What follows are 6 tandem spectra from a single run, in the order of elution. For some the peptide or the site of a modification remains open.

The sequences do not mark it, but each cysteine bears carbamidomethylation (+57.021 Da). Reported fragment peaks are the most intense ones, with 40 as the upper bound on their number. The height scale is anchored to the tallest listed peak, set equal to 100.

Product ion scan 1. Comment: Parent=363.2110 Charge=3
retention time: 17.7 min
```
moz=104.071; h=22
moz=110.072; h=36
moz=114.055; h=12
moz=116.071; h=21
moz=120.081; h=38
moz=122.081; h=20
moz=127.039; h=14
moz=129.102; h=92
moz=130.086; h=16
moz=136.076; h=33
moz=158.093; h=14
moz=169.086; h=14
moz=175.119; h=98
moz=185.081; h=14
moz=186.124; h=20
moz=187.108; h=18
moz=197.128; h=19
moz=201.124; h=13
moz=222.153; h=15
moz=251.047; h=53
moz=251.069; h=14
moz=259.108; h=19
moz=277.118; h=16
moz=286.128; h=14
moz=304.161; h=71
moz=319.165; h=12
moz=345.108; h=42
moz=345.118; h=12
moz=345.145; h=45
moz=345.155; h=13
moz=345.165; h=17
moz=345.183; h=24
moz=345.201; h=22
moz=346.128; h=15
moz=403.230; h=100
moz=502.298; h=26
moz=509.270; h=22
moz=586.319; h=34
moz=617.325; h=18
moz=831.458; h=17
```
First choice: AGKTLDVVER
Reliability: very high
Not ruled out: nothing close
Taxon: Saccharomyces cerevisiae
Fragment ions:
```
moz=104.071; h=22; id=unassigned
moz=110.072; h=36; id=unassigned
moz=114.055; h=12; id=unassigned
moz=116.071; h=21; id=unassigned
moz=120.081; h=38; id=b3-H2O++
moz=122.081; h=20; id=unassigned
moz=127.039; h=14; id=unassigned
moz=129.102; h=92; id=unassigned
moz=130.086; h=16; id=unassigned
moz=136.076; h=33; id=unassigned
moz=158.093; h=14; id=y1-NH3
moz=169.086; h=14; id=unassigned
moz=175.119; h=98; id=y1
moz=185.081; h=14; id=unassigned
moz=186.124; h=20; id=unassigned
moz=187.108; h=18; id=unassigned
moz=197.128; h=19; id=unassigned
moz=201.124; h=13; id=unassigned
moz=222.153; h=15; id=unassigned
moz=251.047; h=53; id=unassigned
moz=251.069; h=14; id=unassigned
moz=259.108; h=19; id=unassigned
moz=277.118; h=16; id=unassigned
moz=286.128; h=14; id=unassigned
moz=304.161; h=71; id=y2
moz=319.165; h=12; id=unassigned
moz=345.108; h=42; id=unassigned
moz=345.118; h=12; id=unassigned
moz=345.145; h=45; id=unassigned
moz=345.155; h=13; id=unassigned
moz=345.165; h=17; id=unassigned
moz=345.183; h=24; id=unassigned
moz=345.201; h=22; id=unassigned
moz=346.128; h=15; id=unassigned
moz=403.230; h=100; id=y3
moz=502.298; h=26; id=y4
moz=509.270; h=22; id=unassigned
moz=586.319; h=34; id=b6
moz=617.325; h=18; id=y5
moz=831.458; h=17; id=y7
```

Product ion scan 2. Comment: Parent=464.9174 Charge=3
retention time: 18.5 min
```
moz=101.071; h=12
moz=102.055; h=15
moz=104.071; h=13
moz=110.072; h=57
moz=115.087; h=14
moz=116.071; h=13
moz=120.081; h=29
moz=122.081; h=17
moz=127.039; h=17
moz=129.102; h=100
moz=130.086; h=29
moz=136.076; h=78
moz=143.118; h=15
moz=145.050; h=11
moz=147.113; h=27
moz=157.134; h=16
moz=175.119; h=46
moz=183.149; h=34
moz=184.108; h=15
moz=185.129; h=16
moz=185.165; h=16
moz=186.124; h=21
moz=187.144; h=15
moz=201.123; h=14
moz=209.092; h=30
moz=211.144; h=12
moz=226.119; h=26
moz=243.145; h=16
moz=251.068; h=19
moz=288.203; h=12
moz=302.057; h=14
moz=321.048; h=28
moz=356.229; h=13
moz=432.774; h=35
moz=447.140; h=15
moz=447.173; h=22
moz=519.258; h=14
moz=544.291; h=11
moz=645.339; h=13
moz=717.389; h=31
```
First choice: NKISGFTTHLM[+15.9949]K
Reliability: low
Not ruled out: NKIAGYTTHLM[+15.9949]K (very low)
Different peptides fit this precursor.
Fragment ions for the leading candidate:
```
moz=101.071; h=12; id=unassigned
moz=102.055; h=15; id=unassigned
moz=104.071; h=13; id=unassigned
moz=110.072; h=57; id=H immonium
moz=115.087; h=14; id=unassigned
moz=116.071; h=13; id=unassigned
moz=120.081; h=29; id=F immonium
moz=122.081; h=17; id=unassigned
moz=127.039; h=17; id=unassigned
moz=129.102; h=100; id=y1-H2O
moz=130.086; h=29; id=y1-NH3
moz=136.076; h=78; id=unassigned
moz=143.118; h=15; id=unassigned
moz=145.050; h=11; id=unassigned
moz=147.113; h=27; id=y1
moz=157.134; h=16; id=unassigned
moz=175.119; h=46; id=unassigned
moz=183.149; h=34; id=unassigned
moz=184.108; h=15; id=unassigned
moz=185.129; h=16; id=unassigned
moz=185.165; h=16; id=unassigned
moz=186.124; h=21; id=unassigned
moz=187.144; h=15; id=unassigned
moz=201.123; h=14; id=unassigned
moz=209.092; h=30; id=unassigned
moz=211.144; h=12; id=unassigned
moz=226.119; h=26; id=b2-NH3
moz=243.145; h=16; id=b2
moz=251.068; h=19; id=unassigned
moz=288.203; h=12; id=unassigned
moz=302.057; h=14; id=unassigned
moz=321.048; h=28; id=unassigned
moz=356.229; h=13; id=b3
moz=432.774; h=35; id=unassigned
moz=447.140; h=15; id=unassigned
moz=447.173; h=22; id=unassigned
moz=519.258; h=14; id=y9++
moz=544.291; h=11; id=y4
moz=645.339; h=13; id=y5
moz=717.389; h=31; id=unassigned
```

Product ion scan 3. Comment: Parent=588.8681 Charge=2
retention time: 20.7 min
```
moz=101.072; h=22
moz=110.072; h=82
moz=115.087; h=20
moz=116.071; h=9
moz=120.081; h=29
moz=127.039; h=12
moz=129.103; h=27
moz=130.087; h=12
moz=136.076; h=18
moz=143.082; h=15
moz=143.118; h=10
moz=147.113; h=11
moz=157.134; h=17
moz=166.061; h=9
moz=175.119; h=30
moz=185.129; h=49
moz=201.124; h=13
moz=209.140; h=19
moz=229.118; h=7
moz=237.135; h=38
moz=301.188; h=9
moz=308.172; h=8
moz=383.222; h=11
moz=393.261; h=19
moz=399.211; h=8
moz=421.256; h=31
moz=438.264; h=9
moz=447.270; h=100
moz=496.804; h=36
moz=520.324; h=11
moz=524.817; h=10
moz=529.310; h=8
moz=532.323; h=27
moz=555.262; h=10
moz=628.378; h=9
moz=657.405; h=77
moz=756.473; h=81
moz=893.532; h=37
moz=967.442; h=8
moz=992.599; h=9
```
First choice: IAVHVTVRGPK
Reliability: very high
Not ruled out: nothing close
Fragment ions:
```
moz=101.072; h=22; id=unassigned
moz=110.072; h=82; id=H immonium
moz=115.087; h=20; id=unassigned
moz=116.071; h=9; id=unassigned
moz=120.081; h=29; id=unassigned
moz=127.039; h=12; id=unassigned
moz=129.103; h=27; id=y1-H2O
moz=130.087; h=12; id=y1-NH3
moz=136.076; h=18; id=unassigned
moz=143.082; h=15; id=unassigned
moz=143.118; h=10; id=unassigned
moz=147.113; h=11; id=y1
moz=157.134; h=17; id=a2
moz=166.061; h=9; id=unassigned
moz=175.119; h=30; id=unassigned
moz=185.129; h=49; id=b2
moz=201.124; h=13; id=int. VT
moz=209.140; h=19; id=int. VH-CO
moz=229.118; h=7; id=unassigned
moz=237.135; h=38; id=int. VH
moz=301.188; h=9; id=y3
moz=308.172; h=8; id=int. AVH
moz=383.222; h=11; id=unassigned
moz=393.261; h=19; id=a4
moz=399.211; h=8; id=unassigned
moz=421.256; h=31; id=b4
moz=438.264; h=9; id=y8-H2O++
moz=447.270; h=100; id=y8++
moz=496.804; h=36; id=y9++
moz=520.324; h=11; id=b5
moz=524.817; h=10; id=unassigned
moz=529.310; h=8; id=unassigned
moz=532.323; h=27; id=y10++
moz=555.262; h=10; id=unassigned
moz=628.378; h=9; id=unassigned
moz=657.405; h=77; id=y6
moz=756.473; h=81; id=y7
moz=893.532; h=37; id=y8
moz=967.442; h=8; id=unassigned
moz=992.599; h=9; id=y9
```

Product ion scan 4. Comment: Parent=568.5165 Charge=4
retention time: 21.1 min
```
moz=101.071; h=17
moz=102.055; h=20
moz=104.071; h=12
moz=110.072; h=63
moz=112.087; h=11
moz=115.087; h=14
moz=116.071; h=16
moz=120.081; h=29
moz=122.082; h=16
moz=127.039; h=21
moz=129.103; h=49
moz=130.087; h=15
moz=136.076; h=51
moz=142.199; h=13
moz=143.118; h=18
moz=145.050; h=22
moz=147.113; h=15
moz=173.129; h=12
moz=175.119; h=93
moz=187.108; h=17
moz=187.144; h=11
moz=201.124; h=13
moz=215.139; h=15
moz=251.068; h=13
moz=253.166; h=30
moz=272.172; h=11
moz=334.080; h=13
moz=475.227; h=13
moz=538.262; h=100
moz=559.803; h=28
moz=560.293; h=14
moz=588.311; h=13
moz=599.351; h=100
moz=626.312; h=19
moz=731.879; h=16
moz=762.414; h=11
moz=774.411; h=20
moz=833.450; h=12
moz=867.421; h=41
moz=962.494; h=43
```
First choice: M[+15.9949]NFSHGSYEYHKSVIDNAR
Reliability: low
Not ruled out: nothing close
Fragment ions:
```
moz=101.071; h=17; id=unassigned
moz=102.055; h=20; id=E immonium
moz=104.071; h=12; id=unassigned
moz=110.072; h=63; id=H immonium
moz=112.087; h=11; id=R-NH3 immonium
moz=115.087; h=14; id=unassigned
moz=116.071; h=16; id=unassigned
moz=120.081; h=29; id=F immonium
moz=122.082; h=16; id=unassigned
moz=127.039; h=21; id=unassigned
moz=129.103; h=49; id=unassigned
moz=130.087; h=15; id=unassigned
moz=136.076; h=51; id=Y immonium
moz=142.199; h=13; id=unassigned
moz=143.118; h=18; id=unassigned
moz=145.050; h=22; id=unassigned
moz=147.113; h=15; id=unassigned
moz=173.129; h=12; id=unassigned
moz=175.119; h=93; id=y1
moz=187.108; h=17; id=unassigned
moz=187.144; h=11; id=unassigned
moz=201.124; h=13; id=unassigned
moz=215.139; h=15; id=unassigned
moz=251.068; h=13; id=unassigned
moz=253.166; h=30; id=unassigned
moz=272.172; h=11; id=unassigned
moz=334.080; h=13; id=unassigned
moz=475.227; h=13; id=y4
moz=538.262; h=100; id=unassigned
moz=559.803; h=28; id=unassigned
moz=560.293; h=14; id=unassigned
moz=588.311; h=13; id=y5
moz=599.351; h=100; id=unassigned
moz=626.312; h=19; id=unassigned
moz=731.879; h=16; id=unassigned
moz=762.414; h=11; id=unassigned
moz=774.411; h=20; id=y7
moz=833.450; h=12; id=unassigned
moz=867.421; h=41; id=unassigned
moz=962.494; h=43; id=unassigned
```

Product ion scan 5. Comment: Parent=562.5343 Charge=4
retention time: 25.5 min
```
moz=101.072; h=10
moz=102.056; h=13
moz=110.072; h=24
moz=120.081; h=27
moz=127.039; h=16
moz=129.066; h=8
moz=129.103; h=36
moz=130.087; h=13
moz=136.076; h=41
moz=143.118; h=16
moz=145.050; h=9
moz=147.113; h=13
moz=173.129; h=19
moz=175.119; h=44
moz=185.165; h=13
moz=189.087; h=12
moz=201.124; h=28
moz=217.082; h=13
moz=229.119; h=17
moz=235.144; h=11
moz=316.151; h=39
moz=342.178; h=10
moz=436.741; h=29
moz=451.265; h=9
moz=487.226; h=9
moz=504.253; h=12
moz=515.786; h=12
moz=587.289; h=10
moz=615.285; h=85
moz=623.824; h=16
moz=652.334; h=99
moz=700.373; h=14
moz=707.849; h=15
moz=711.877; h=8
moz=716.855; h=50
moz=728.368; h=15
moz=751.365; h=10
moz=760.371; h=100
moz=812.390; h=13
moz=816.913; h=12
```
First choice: SRGEGQISEGSEEQIRELSR
Reliability: high
Not ruled out: nothing close
Taxon: Triticum aestivum
Fragment ions:
```
moz=101.072; h=10; id=Q immonium
moz=102.056; h=13; id=E immonium
moz=110.072; h=24; id=unassigned
moz=120.081; h=27; id=unassigned
moz=127.039; h=16; id=unassigned
moz=129.066; h=8; id=unassigned
moz=129.103; h=36; id=unassigned
moz=130.087; h=13; id=unassigned
moz=136.076; h=41; id=unassigned
moz=143.118; h=16; id=unassigned
moz=145.050; h=9; id=unassigned
moz=147.113; h=13; id=unassigned
moz=173.129; h=19; id=int. IS-CO
moz=175.119; h=44; id=y1
moz=185.165; h=13; id=unassigned
moz=189.087; h=12; id=int. SE-CO
moz=201.124; h=28; id=int. IS
moz=217.082; h=13; id=int. SE
moz=229.119; h=17; id=unassigned
moz=235.144; h=11; id=unassigned
moz=316.151; h=39; id=unassigned
moz=342.178; h=10; id=unassigned
moz=436.741; h=29; id=unassigned
moz=451.265; h=9; id=y7++
moz=487.226; h=9; id=b5
moz=504.253; h=12; id=unassigned
moz=515.786; h=12; id=y8++
moz=587.289; h=10; id=a6
moz=615.285; h=85; id=b6
moz=623.824; h=16; id=y10++
moz=652.334; h=99; id=y11++
moz=700.373; h=14; id=a7
moz=707.849; h=15; id=y12-H2O++
moz=711.877; h=8; id=unassigned
moz=716.855; h=50; id=y12++
moz=728.368; h=15; id=b7
moz=751.365; h=10; id=y13-H2O++
moz=760.371; h=100; id=y13++
moz=812.390; h=13; id=unassigned
moz=816.913; h=12; id=y14++
```

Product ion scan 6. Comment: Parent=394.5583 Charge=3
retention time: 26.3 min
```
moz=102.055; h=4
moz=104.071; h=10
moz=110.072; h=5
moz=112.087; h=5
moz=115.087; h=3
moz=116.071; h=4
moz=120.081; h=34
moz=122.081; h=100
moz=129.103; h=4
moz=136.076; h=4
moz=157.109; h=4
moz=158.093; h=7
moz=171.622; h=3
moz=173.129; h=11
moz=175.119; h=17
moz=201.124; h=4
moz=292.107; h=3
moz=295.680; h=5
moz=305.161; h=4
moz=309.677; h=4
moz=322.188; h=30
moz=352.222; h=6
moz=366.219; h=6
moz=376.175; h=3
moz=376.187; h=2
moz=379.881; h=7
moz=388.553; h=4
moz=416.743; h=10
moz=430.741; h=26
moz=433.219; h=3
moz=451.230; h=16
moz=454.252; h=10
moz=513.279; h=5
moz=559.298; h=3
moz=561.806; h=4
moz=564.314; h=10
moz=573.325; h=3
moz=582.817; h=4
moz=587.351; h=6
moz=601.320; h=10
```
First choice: RRGTFLEFR
Reliability: very high
Not ruled out: nothing close
Taxon: Saccharomyces cerevisiae
Fragment ions:
```
moz=102.055; h=4; id=E immonium
moz=104.071; h=10; id=unassigned
moz=110.072; h=5; id=unassigned
moz=112.087; h=5; id=R-NH3 immonium
moz=115.087; h=3; id=unassigned
moz=116.071; h=4; id=unassigned
moz=120.081; h=34; id=F immonium
moz=122.081; h=100; id=unassigned
moz=129.103; h=4; id=unassigned
moz=136.076; h=4; id=unassigned
moz=157.109; h=4; id=b2++
moz=158.093; h=7; id=y1-NH3
moz=171.622; h=3; id=unassigned
moz=173.129; h=11; id=unassigned
moz=175.119; h=17; id=y1
moz=201.124; h=4; id=unassigned
moz=292.107; h=3; id=unassigned
moz=295.680; h=5; id=unassigned
moz=305.161; h=4; id=y2-NH3
moz=309.677; h=4; id=b5++
moz=322.188; h=30; id=y2
moz=352.222; h=6; id=b3-H2O
moz=366.219; h=6; id=b6++
moz=376.175; h=3; id=unassigned
moz=376.187; h=2; id=unassigned
moz=379.881; h=7; id=unassigned
moz=388.553; h=4; id=precursor-H2O+++
moz=416.743; h=10; id=unassigned
moz=430.741; h=26; id=b7++
moz=433.219; h=3; id=y3-H2O
moz=451.230; h=16; id=y3
moz=454.252; h=10; id=b4-NH3
moz=513.279; h=5; id=y8++
moz=559.298; h=3; id=unassigned
moz=561.806; h=4; id=unassigned
moz=564.314; h=10; id=y4
moz=573.325; h=3; id=unassigned
moz=582.817; h=4; id=unassigned
moz=587.351; h=6; id=unassigned
moz=601.320; h=10; id=b5-NH3
```

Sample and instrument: Sample details: material: painting ground layer (canvas). Digestion was done with trypsin. Run on Q Exactive HF, fragmented with HCD.